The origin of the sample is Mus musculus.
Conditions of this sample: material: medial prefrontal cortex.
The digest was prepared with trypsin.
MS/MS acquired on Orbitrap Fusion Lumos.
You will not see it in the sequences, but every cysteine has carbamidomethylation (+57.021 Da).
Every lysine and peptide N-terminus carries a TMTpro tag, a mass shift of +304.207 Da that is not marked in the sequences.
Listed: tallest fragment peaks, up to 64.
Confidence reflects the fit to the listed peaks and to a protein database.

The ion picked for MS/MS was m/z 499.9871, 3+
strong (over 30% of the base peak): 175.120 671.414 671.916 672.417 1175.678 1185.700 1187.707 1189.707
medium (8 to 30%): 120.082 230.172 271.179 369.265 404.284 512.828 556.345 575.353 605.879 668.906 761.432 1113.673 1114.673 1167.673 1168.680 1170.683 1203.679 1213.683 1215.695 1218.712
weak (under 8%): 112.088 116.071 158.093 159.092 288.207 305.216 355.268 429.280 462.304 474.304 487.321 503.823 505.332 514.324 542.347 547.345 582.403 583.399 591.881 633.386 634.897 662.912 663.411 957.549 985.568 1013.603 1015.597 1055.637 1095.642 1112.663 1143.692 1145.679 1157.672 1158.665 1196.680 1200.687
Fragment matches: 175.120 = y1 | 288.207 = y2 | 474.304 = y4 | 575.353 = y5 | 761.432 = y6 | 369.265 = b1 2+ | 462.304 = b2 2+ | 512.828 = b3 2+ | 556.345 = b4 2+ | 605.879 = b5 2+ | 158.093 = y1-NH3 | 271.179 = y2-NH3 | 503.823 = b3-H2O 2+ | 547.345 = b4-H2O 2+ | 112.088 = Imm-R-NH3 | 159.092 = Imm-W | 305.216 = whole tag
Sequences that fit:
  KWTSVIR - 0.99
Error: +4.7 ppm | Explained intensity: 20% | Backbone bonds with an ion: 6 of 6 | Protein: Platelet-activating factor acetylhydrolase IB subunit beta (Pafah1b1, P63005) | Species: Mus musculus | Stretches of unproven order: none